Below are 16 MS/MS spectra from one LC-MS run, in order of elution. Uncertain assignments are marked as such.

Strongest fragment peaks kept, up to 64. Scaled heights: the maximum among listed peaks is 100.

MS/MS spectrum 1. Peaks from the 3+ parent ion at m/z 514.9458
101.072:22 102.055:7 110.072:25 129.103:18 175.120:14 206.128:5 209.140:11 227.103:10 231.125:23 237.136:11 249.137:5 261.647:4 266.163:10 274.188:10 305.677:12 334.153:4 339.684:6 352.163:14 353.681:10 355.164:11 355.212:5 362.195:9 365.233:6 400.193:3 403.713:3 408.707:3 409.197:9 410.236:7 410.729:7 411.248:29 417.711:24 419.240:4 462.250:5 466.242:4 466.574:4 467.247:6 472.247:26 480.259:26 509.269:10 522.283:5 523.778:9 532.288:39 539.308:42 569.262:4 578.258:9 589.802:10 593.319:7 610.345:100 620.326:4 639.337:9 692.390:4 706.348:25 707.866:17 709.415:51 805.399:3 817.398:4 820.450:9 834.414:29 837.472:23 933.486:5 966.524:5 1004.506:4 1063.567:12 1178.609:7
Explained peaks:
* 101.072 = immonium Q
* 102.055 = immonium E
* 110.072 = immonium H
* 175.120 = y1
* 206.128 = y3++
* 209.140 = internal HV-CO
* 227.103 = internal PE
* 237.136 = internal HV
* 249.137 = b2-NH3
* 261.647 = y4-NH3++
* 266.163 = b2
* 274.188 = y2
* 305.677 = y5++
* 352.163 = internal HVD
* 353.681 = b6++
* 355.164 = internal PEQ
* 355.212 = y6++
* 365.233 = b3
* 408.707 = b7-H2O++
* 409.197 = b7-NH3++
* 410.729 = y7-NH3++
* 411.248 = y3
* 417.711 = b7++
* 419.240 = y7++
* 462.250 = b4-H2O
* 467.247 = b8++
* 472.247 = y12+++
* 480.259 = b4
* 509.269 = parent-NH3+++
* 522.283 = y4-NH3
* 523.778 = y9-NH3++
* 532.288 = y9++
* 539.308 = y4
* 589.802 = y10++
* 593.319 = y5-NH3
* 610.345 = y5
* 639.337 = y11++
* 692.390 = y6-NH3
* 707.866 = y12++
* 709.415 = y6
* 820.450 = y7-NH3
* 834.414 = b7
* 837.472 = y7
* 933.486 = b8
* 966.524 = y8
* 1063.567 = y9
Peptide matches:
1) KHVDPEQVAQHVR - confident
Formula: C66H107N23O20
Mass error: +6.0 ppm
Bond coverage: 12 of 12
Precursor neutral mass: 1541.816 Da

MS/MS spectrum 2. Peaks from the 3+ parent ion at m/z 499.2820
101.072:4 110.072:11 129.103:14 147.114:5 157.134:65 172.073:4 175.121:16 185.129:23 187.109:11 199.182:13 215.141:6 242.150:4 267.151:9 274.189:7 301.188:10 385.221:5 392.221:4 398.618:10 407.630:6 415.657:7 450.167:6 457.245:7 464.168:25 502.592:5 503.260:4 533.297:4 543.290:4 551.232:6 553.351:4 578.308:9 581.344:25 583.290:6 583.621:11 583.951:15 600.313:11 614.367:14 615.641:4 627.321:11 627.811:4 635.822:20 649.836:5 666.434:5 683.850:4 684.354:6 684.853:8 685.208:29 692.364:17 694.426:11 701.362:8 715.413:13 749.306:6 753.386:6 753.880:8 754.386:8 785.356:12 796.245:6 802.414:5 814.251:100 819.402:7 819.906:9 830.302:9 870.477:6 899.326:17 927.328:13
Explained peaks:
* 129.103 = y1-H2O
* 147.114 = y1
* 187.109 = y2-NH3
* 301.188 = y3
* 385.221 = b3
* 543.290 = y6
* 553.351 = a5
* 581.344 = b5
* 583.290 = y7-NH3
* 600.313 = y7
* 666.434 = a6
* 694.426 = b6
* 701.362 = y8
* 802.414 = y9
Peptide matches:
1) ERVPVITTGAGNPGK - fairly confident
Formula: C64H110N20O21
Mass error: +5.8 ppm
Bond coverage: 8 of 14
Precursor neutral mass: 1494.824 Da

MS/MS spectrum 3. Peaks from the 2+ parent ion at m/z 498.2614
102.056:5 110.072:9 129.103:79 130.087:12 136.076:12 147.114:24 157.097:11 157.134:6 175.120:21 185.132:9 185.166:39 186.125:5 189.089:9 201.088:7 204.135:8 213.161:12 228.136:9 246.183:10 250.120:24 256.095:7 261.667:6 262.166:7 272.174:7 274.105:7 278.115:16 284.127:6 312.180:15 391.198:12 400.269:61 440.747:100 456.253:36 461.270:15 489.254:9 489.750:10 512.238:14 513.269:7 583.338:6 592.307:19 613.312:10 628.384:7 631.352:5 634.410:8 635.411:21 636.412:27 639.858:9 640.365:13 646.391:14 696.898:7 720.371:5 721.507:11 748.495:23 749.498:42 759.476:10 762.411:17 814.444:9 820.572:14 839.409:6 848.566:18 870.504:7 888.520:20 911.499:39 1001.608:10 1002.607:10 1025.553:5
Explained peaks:
* 175.120 = y1
* 189.089 = a2
* 256.095 = b3-H2O
* 274.105 = b3
* 440.747 = y7++
* 461.270 = y3-NH3
* 489.254 = parent-H2O++
* 489.750 = parent-NH3++
* 592.307 = y4-NH3
* 762.411 = y6-NH3
Peptide matches:
1) DTGLMFRR - fairly confident
Formula: C42H70N14O12S
Mass error: +6.4 ppm
Bond coverage: 3 of 7
Precursor neutral mass: 994.508 Da

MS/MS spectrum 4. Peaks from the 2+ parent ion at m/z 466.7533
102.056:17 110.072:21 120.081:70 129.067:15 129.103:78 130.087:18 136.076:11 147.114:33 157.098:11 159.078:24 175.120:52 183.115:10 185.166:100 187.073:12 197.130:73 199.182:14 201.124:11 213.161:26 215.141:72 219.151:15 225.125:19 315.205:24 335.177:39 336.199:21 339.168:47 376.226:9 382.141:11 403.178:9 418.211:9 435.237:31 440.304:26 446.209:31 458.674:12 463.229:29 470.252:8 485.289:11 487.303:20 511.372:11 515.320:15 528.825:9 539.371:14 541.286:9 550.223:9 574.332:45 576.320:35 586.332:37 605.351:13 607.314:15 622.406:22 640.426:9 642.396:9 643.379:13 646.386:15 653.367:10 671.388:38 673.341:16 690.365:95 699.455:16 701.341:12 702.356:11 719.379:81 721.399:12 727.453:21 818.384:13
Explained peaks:
* 102.056 = a1
* 129.103 = y1-H2O
* 130.087 = y1-NH3
* 147.114 = y1
* 215.141 = a2
* 225.125 = b2-H2O
* 335.177 = y3
* 339.168 = b3-H2O
* 446.209 = y4-NH3
* 576.320 = y5
* 673.341 = y6-NH3
* 690.365 = y6
Peptide matches:
1) EINLQGMK - fairly confident
Formula: C39H69N11O13S
Mass error: +13.2 ppm
Bond coverage: 4 of 7
Precursor neutral mass: 931.492 Da

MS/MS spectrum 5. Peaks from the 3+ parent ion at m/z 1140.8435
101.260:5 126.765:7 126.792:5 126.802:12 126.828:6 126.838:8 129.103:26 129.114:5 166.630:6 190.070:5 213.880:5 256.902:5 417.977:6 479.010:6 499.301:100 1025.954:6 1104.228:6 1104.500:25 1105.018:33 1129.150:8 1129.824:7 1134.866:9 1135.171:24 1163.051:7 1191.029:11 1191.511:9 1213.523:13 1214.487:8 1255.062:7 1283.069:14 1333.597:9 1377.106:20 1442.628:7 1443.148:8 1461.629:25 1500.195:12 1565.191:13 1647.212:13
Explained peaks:
* 129.114 = immonium R
* 499.301 = y4
* 1104.500 = y20++
* 1135.171 = parent-NH3+++
* 1283.069 = y24++
* 1333.597 = y25++
* 1377.106 = y26++
* 1442.628 = y27++
* 1461.629 = b27++
* 1565.191 = y29++
Peptide matches:
1) KYMNMSTGQGDSRGPWNQGSGTSYESDPNLR - tentative
Precursor neutral mass: 3419.509 Da

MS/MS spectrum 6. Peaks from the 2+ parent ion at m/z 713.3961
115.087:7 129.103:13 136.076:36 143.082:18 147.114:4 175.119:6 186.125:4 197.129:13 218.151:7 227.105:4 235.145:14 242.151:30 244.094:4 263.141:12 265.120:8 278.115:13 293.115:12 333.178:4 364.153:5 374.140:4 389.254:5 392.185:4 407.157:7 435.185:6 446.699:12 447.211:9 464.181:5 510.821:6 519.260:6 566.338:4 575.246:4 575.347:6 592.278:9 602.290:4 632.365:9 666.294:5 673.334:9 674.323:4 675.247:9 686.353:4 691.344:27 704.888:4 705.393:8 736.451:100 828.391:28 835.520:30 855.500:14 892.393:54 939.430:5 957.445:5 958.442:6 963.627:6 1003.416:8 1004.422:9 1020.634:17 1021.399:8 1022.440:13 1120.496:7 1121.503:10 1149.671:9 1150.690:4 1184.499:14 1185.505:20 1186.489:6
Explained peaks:
* 129.103 = y1-H2O
* 147.114 = y1
* 186.125 = y2-H2O
* 704.888 = parent-NH3++
* 855.500 = y8
Peptide matches:
1) TGQQGVPVIDINGK - tentative
Precursor neutral mass: 1424.778 Da
Apparently also in the isolation window: AAVYEPEM[+15.9949]WDAK/2 at m/z 713.33, with b2 143.082, y2 218.151, b3 242.151, y3 333.178, y4 519.260, y5 666.294, y9 1184.499

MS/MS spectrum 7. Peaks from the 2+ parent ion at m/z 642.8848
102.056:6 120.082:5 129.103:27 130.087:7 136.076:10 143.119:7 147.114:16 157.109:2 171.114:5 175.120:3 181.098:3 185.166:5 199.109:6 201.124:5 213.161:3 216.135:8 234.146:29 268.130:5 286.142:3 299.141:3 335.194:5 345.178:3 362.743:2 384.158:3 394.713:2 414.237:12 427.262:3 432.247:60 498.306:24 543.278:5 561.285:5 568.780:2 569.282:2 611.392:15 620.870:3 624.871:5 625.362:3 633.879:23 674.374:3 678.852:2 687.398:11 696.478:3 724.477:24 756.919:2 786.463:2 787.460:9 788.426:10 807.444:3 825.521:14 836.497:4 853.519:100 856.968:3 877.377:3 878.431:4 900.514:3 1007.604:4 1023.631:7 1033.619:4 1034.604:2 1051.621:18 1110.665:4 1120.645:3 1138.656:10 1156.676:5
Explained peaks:
* 102.056 = immonium E
* 129.103 = y1-H2O
* 130.087 = y1-NH3
* 147.114 = y1
* 171.114 = internal PT-CO
* 181.098 = internal PT-H2O
* 199.109 = internal PT
* 216.135 = y2-H2O
* 234.146 = y2
* 268.130 = internal PTS-H2O
* 286.142 = internal PTS
* 335.194 = y3
* 362.743 = b6++
* 414.237 = y4-H2O
* 427.262 = b7++
* 432.247 = y4
* 498.306 = b4
* 543.278 = y5-H2O
* 611.392 = b5
* 633.879 = parent-H2O++
* 674.374 = y6
* 696.478 = a6
* 724.477 = b6
* 787.460 = y7
* 825.521 = a7
* 836.497 = b7-NH3
* 853.519 = b7
* 1023.631 = a9
* 1033.619 = b9-H2O
* 1051.621 = b9
* 1110.665 = a10
* 1120.645 = b10-H2O
* 1138.656 = b10
Peptide matches:
1) RLIDILEPTSK - confident
Formula: C57H101N15O18
Mass error: +7.9 ppm
Bond coverage: 7 of 10
Precursor neutral mass: 1283.755 Da

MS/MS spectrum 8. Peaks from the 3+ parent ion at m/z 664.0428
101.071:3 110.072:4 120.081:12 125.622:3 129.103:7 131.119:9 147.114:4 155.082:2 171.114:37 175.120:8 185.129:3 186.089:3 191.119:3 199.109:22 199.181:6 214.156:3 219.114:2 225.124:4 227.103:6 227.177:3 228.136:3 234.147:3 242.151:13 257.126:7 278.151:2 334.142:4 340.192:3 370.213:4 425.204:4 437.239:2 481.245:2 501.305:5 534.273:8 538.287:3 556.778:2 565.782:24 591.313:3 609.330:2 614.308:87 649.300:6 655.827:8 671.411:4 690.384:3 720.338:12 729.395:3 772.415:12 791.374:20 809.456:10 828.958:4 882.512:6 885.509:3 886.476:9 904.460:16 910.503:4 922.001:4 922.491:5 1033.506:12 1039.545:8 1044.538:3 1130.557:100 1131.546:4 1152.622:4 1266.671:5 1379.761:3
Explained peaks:
* 101.071 = immonium Q
* 110.072 = immonium H
* 129.103 = y1-H2O
* 147.114 = y1
* 214.156 = a2
* 225.124 = b2-NH3
* 234.147 = y2
* 242.151 = b2
* 370.213 = b4
* 481.245 = b5-NH3
* 690.384 = y12++
* 809.456 = y7
* 910.503 = y8
* 1039.545 = y9
* 1152.622 = y10
* 1266.671 = y11
* 1379.761 = y12
Peptide matches:
1) LQAGQILNIETPHELVSK - fairly confident
Formula: C88H148N24O28
Mass error: +8.6 ppm
Bond coverage: 10 of 17
Precursor neutral mass: 1989.107 Da
Apparently also in the isolation window: TPPELAADIMDR/2 at m/z 664.84, with y1 175.120, b2 199.109, b4 425.204, y4 534.273, b5 538.287, b6 609.330, y5 649.300, y6 720.338, y7 791.374, y8 904.460, y9 1033.506, y10 1130.557

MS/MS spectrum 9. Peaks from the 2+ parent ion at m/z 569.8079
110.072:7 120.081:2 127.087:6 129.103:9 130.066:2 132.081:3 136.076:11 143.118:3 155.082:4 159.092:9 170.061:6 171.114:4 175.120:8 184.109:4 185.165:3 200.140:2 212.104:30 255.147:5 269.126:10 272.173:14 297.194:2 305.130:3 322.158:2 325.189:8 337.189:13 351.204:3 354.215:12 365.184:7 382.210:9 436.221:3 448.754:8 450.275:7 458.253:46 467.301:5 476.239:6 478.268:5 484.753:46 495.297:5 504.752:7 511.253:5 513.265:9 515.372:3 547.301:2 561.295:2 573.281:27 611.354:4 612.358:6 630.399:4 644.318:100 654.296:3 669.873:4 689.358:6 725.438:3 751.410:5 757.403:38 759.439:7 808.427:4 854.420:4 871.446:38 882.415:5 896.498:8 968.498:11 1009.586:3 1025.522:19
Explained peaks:
* 127.087 = internal GP-CO
* 143.118 = a2
* 155.082 = internal GP
* 159.092 = immonium W
* 171.114 = b2
* 175.120 = y1
* 184.109 = internal PN-CO
* 212.104 = internal PN
* 255.147 = y2-NH3
* 269.126 = internal GPN
* 272.173 = y2
* 325.189 = internal PNI
* 354.215 = a4
* 365.184 = b4-NH3
* 382.210 = b4
* 458.253 = y3
* 467.301 = a5
* 476.239 = y8-NH3++
* 478.268 = b5-NH3
* 484.753 = y8++
* 495.297 = b5
* 504.752 = y9-NH3++
* 511.253 = internal PNIAD
* 513.265 = y9++
* 561.295 = parent-NH3++
* 573.281 = y4
* 644.318 = y5
* 757.403 = y6
* 854.420 = y7-NH3
* 871.446 = y7
* 968.498 = y8
* 1025.522 = y9
Peptide matches:
1) LGPNIADWPR - confident
Formula: C52H79N15O14
Mass error: +7.2 ppm
Bond coverage: 9 of 9
Precursor neutral mass: 1137.601 Da
Apparently also in the isolation window: WYADKNYSELLHEDLKVR/4 at m/z 570.55, with y4 515.372, y5 630.399, y6 759.439, y7 896.498, y8 1009.586

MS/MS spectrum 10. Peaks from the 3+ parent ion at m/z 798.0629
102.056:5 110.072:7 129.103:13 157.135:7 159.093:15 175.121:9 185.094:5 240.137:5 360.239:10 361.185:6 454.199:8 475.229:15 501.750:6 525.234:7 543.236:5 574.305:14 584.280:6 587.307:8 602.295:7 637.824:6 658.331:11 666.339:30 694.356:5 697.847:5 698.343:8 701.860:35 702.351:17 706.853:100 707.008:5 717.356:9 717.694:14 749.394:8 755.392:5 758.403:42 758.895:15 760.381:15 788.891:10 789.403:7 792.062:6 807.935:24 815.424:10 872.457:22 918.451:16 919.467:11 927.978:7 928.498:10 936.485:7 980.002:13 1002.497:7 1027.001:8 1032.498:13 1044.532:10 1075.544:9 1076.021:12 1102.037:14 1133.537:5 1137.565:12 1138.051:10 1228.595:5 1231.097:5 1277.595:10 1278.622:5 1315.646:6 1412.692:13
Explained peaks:
* 102.056 = immonium E
* 159.093 = immonium W
* 175.121 = y1
* 240.137 = b2-NH3
* 361.185 = y3
* 475.229 = y4
* 501.750 = b9++
* 574.305 = y5
* 760.381 = y6
* 792.062 = parent-H2O+++
* 918.451 = y8
* 1002.497 = b9
* 1032.498 = y9
* 1133.537 = y10
* 1277.595 = y12
Peptide matches:
1) QKGVTMLEDLGSTNGTWVNGER - fairly confident
Formula: C100H162N30O36S
Mass error: +7.5 ppm
Bond coverage: 10 of 21
Precursor neutral mass: 2391.167 Da

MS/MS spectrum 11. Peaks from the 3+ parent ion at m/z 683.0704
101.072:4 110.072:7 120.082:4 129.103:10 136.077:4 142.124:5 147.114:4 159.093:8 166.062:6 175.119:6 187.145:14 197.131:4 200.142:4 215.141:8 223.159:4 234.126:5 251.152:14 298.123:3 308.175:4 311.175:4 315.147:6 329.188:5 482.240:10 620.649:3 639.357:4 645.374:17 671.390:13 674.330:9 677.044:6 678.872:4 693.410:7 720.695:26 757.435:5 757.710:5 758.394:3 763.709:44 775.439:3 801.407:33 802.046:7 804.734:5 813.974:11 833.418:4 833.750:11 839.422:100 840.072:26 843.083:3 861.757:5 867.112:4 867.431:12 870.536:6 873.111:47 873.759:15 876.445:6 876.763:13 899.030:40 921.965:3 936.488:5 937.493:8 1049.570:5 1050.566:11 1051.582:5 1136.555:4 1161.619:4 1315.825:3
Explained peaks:
* 101.072 = immonium Q
* 110.072 = immonium H
* 136.077 = immonium Y
* 175.119 = y1
* 223.159 = a2
* 251.152 = b2
* 308.175 = b3
* 482.240 = y4
* 645.374 = b6-NH3
* 693.410 = y12++
* 757.435 = y13++
* 813.974 = y14++
* 899.030 = y16++
Peptide matches:
1) LHGLLQPILVRPLDSGYR - fairly confident
Formula: C94H155N27O24
Mass error: +7.6 ppm
Bond coverage: 7 of 17
Precursor neutral mass: 2046.189 Da

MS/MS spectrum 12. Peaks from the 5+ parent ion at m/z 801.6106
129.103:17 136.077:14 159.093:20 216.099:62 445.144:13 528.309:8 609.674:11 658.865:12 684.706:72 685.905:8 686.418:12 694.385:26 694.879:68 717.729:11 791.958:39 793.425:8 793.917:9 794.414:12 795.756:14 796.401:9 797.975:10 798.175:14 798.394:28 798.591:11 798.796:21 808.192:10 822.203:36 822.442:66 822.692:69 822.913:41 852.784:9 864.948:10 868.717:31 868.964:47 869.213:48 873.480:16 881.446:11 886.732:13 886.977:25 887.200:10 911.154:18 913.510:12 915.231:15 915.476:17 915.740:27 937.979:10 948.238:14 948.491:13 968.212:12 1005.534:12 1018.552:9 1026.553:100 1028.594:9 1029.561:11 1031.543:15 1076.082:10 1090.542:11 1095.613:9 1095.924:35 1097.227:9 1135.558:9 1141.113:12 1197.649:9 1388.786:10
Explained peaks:
* 136.077 = immonium Y
* 159.093 = immonium W
* 216.099 = b2
* 445.144 = b4-NH3
* 528.309 = y14+++
* 684.706 = y18+++
* 685.905 = y12++
* 717.729 = y19+++
* 791.958 = y14++
* 852.784 = y22+++
* 913.510 = y16++
* 1026.553 = y18++
* 1076.082 = y19++
* 1095.924 = y30+++
Peptide matches:
1) TNMDAWGGSALTDKYLEVPENEPDKGRIPITYVPAR - tentative
Precursor neutral mass: 4003.017 Da

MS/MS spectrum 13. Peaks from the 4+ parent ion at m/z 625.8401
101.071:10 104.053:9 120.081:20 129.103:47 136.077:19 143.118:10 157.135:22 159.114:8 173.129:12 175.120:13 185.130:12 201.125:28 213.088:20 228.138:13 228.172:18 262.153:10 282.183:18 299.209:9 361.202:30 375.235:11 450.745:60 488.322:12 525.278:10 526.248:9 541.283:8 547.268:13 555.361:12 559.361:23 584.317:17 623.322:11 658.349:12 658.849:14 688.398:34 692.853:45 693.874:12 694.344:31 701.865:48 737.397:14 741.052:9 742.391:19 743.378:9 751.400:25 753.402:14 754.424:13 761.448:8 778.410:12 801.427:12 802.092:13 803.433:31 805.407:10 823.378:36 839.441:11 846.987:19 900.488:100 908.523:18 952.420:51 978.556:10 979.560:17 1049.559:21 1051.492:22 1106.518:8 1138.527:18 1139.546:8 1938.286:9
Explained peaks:
* 120.081 = immonium F
* 157.135 = internal AL-CO
* 175.120 = y1
* 185.130 = internal AL
* 213.088 = internal PD
* 228.172 = b2
* 262.153 = y2
* 282.183 = b3-NH3
* 299.209 = b3
* 375.235 = y3
* 450.745 = y8++
* 488.322 = y4
* 559.361 = y5
* 658.349 = b12++
* 658.849 = b12++ M+1
* 688.398 = y6
* 692.853 = b13-H2O++
* 693.874 = y13-NH3++
* 701.865 = b13++
* 742.391 = b14-H2O++
* 751.400 = b14++
* 803.433 = y7
* 900.488 = y8
Peptide matches:
1) VKAPDPARDFFASVVPDEALLSR - confident
Formula: C113H178N30O34
Mass error: +7.6 ppm
Bond coverage: 13 of 22
Precursor neutral mass: 2499.331 Da
Apparently also in the isolation window: LSVEEFADWR/2 at m/z 626.31, with b2 201.125, y2 361.202, y4 547.268, y6 823.378, y7 952.420, y8 1051.492, y9 1138.527

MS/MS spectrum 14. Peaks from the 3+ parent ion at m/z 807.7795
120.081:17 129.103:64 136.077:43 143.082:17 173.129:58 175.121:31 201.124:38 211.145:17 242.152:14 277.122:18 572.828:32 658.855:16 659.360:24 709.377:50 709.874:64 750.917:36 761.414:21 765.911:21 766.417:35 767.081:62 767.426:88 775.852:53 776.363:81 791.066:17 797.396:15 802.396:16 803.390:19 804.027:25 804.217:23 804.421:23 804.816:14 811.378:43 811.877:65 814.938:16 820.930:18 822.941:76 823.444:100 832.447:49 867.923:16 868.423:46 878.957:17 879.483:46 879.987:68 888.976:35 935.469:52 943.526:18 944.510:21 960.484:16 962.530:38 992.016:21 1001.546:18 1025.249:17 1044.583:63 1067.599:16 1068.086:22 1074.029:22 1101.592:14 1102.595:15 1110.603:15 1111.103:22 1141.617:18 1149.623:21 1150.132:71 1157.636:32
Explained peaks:
* 120.081 = immonium F
* 129.103 = y1-H2O
* 136.077 = immonium Y
* 173.129 = a2
* 201.124 = b2
* 750.917 = y15++
* 823.444 = y16-H2O++
* 832.447 = y16++
* 879.987 = y17-H2O++
* 888.976 = y17++
* 962.530 = y18++
* 1044.583 = y9
* 1067.599 = y20++
* 1102.595 = y21-NH3++
* 1111.103 = y21++
Peptide matches:
1) TVSPLFLYGAGSALPELRAPSFK - fairly confident
Formula: C114H177N27O31
Mass error: +2.6 ppm
Bond coverage: 7 of 22
Precursor neutral mass: 2420.317 Da

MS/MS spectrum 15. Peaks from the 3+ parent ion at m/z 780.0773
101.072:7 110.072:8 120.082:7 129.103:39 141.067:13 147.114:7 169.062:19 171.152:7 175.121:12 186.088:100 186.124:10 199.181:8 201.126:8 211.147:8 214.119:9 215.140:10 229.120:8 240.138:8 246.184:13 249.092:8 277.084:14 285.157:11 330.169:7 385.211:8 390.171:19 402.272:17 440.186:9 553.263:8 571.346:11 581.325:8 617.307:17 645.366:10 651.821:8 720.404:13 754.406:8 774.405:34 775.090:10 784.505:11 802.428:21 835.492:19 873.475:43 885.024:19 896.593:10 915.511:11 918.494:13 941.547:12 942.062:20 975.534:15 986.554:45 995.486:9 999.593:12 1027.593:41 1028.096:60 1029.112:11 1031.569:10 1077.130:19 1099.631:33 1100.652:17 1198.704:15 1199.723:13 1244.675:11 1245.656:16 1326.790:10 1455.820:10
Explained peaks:
* 175.121 = y1
* 249.092 = a2
* 277.084 = b2
* 390.171 = b3
* 617.307 = y5
* 774.405 = parent-NH3+++
* 802.428 = y7
* 915.511 = y8
* 918.494 = y16++
* 995.486 = b8
* 1031.569 = y18++
* 1244.675 = y11
Peptide matches:
1) M[+15.9949]ELLTDLYVSELIGKPVMDR - fairly confident
Formula: C103H172N24O33S2
Mass error: +6.0 ppm
Bond coverage: 9 of 19
Precursor neutral mass: 2337.210 Da
Apparently also in the isolation window: ANVGDIVTIEKVLLVEQDGVVK/3 at m/z 780.12, with y1 147.114, b2 186.088, y2 246.184, b3 285.157, y4 402.272, y8 873.475, y9 986.554, y11 1198.704

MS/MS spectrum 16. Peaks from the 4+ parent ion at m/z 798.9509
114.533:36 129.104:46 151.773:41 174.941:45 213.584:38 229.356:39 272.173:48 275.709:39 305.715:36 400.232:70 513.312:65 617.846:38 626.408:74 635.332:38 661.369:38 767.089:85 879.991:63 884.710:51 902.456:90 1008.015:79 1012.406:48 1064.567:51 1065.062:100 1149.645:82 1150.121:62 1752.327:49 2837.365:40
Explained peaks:
* 400.232 = y4
* 513.312 = y5
* 626.408 = y6
* 1008.015 = b19++
* 1064.567 = b20++
* 1065.062 = b20++ M+1
Peptide matches:
1) VKTLMSNAYNLAHSVAQADLLVGAVLIPGAR - tentative
Precursor neutral mass: 3191.774 Da

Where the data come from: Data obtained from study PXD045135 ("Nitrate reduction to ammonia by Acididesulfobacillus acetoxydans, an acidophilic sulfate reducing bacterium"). This sample is of Acididesulfobacillus acetoxydans origin. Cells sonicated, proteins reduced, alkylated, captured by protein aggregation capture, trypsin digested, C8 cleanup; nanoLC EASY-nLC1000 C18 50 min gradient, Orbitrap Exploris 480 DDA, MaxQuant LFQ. Conditions of this sample: strain: DSM 29876; material: cells; medium: anoxic basal medium with glycerol and yeast extract; time: mid-exponential phase; treatment: nitrate as electron acceptor (20 mM nitrate). The digestion used trypsin. Recorded with HCD fragmentation (instrument: Orbitrap Exploris 480).